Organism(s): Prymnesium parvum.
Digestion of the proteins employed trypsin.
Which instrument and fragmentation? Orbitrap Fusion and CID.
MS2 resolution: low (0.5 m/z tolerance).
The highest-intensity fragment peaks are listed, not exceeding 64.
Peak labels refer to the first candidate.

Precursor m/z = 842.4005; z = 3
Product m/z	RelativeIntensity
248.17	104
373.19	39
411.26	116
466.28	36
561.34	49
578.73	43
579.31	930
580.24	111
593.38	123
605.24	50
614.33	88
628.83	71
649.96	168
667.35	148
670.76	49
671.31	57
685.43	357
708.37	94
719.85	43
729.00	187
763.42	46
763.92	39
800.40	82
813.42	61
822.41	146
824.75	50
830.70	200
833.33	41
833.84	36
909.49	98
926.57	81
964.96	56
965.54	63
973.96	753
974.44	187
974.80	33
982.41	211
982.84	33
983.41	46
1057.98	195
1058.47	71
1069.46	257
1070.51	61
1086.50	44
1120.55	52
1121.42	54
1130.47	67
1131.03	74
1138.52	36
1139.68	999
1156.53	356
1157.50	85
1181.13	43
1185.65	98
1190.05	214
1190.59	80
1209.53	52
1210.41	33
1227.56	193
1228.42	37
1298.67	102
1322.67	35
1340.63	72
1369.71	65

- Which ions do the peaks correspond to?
  248.17: y2
411.26: y3
561.34: y5-H2O
578.73: y10²⁺
579.31: y5
580.24: y5 iso1
593.38: b11²⁺
605.24: y11-H2O²⁺
614.33: b6 or y11²⁺
649.96: b12²⁺
667.35: b7-H2O
670.76: y12²⁺
685.43: b13²⁺ or b7
708.37: y6
729.00: b14²⁺
763.42: b15-H2O²⁺
800.40: y14²⁺
813.42: b8
822.41: y7
909.49: b17²⁺ or b9-NH3
926.57: b9
964.96: b18-H2O²⁺
973.96: b18²⁺
982.41: y8
1057.98: b20²⁺
1069.46: y9
1070.51: y9 iso1
1086.50: b10
1138.52: y10-H2O
1139.68: b21²⁺
1156.53: y10
1157.50: y10 iso1
1181.13: b22-H2O²⁺
1185.65: b11
1190.05: b22²⁺
1209.53: y11-H2O
1210.41: y11-H2O iso1
1227.56: y11
1228.42: y11 iso1
1298.67: b12
1322.67: y12-H2O
1340.63: y12
1369.71: b13

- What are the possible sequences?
  ALDKGEAQLC(+57.02)VLASSC(+57.02)NEPAYTK
Estimated confidence: very high, 99%

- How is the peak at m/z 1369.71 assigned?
  The signal at m/z 1369.71 corresponds to b13, namely the first 13 residues (ALDKGEAQLCVLA), charge 1+.

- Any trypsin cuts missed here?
  1 left uncut: after K4.

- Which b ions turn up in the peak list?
  b8, b9, b10, b11, b12, b13, b14, b18, b20, b21 and b22.

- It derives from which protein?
  40S ribosomal protein S12 (AB1Y20_003893, A0AB34J5X5), residues 52 to 74.